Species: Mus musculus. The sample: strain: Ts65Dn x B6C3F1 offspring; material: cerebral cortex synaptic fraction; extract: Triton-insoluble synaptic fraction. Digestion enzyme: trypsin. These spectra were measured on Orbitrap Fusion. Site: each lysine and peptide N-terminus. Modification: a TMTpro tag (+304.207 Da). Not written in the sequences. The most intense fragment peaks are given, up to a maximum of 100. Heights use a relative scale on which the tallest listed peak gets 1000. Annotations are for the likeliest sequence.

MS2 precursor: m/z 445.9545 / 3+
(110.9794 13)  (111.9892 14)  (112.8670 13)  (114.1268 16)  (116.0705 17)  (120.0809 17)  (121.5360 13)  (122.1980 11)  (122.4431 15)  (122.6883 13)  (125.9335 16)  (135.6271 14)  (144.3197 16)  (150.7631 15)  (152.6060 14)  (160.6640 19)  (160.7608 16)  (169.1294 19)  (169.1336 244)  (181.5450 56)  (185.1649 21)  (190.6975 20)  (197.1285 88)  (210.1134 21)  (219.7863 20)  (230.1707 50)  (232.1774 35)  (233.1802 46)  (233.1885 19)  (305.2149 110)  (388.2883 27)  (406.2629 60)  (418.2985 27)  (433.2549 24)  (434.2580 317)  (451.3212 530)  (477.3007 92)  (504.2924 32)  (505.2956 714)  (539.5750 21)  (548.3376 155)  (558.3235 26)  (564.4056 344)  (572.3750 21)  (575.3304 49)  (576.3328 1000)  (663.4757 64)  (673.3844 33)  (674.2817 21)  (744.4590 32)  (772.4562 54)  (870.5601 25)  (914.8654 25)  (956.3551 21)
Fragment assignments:
b3 576.33
b2 505.30
y1 451.32
y2 564.41
b1 434.26
internal-PV-28 169.13
a3 548.34
cleaved tag 305.21
a2 477.30
internal-PV 197.13
y3 663.48
a1 406.26
b5 772.46
b4 673.38
a5 744.46
b3-18 558.32
Candidate peptides:
* EAAPVIK (prob. 0.98)
Formula: C49[13C]14H108N10[15N]4O16
Calculated monoisotopic mass: 1334.8419 Da
Mass error: -0.2 ppm
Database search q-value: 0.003
Neutral mass: 1334.842 Da